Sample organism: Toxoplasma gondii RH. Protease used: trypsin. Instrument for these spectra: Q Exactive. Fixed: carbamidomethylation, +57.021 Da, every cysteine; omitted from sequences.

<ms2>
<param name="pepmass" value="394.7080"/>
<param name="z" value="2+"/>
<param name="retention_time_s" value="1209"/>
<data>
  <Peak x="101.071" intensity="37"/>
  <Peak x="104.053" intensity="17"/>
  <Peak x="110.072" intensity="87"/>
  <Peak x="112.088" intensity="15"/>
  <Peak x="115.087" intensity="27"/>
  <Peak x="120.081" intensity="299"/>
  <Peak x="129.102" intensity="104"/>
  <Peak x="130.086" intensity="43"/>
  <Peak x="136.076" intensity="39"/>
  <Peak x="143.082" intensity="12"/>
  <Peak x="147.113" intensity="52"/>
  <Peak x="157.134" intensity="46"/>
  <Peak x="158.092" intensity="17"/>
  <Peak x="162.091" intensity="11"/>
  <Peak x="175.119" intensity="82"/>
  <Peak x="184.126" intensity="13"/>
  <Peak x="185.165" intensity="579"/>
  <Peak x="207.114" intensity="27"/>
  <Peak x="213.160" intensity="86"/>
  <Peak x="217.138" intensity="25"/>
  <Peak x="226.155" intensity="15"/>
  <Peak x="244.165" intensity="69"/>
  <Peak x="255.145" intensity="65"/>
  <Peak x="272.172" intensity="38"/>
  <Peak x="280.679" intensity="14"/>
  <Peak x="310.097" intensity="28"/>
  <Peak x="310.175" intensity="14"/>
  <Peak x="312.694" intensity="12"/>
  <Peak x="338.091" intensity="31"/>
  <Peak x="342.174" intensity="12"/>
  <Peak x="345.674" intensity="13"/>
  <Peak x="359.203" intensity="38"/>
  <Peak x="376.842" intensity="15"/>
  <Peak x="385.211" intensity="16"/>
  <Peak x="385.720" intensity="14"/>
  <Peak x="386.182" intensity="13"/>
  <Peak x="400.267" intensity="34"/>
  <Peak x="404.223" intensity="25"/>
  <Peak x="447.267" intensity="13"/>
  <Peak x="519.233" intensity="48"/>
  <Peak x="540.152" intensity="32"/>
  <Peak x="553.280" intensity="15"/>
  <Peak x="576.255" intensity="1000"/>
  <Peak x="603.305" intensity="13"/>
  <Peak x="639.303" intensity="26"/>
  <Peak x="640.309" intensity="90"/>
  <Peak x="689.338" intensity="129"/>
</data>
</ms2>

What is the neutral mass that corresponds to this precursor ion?
787.401 Da, obtained as 2 × (m/z − 1.00728).

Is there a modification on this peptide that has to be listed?
No modifications to list.

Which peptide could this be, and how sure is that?
VIGCSPR
Confidence in the match: 99%

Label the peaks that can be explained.
576.26 y5, 185.17 a2, 689.34 y6, 213.16 b2, 175.12 y1, 255.15 y2-NH3, 519.23 y4, 272.17 y2, 359.20 y3, 158.09 y1-NH3, 112.09 imm R-NH3, 342.17 y3-NH3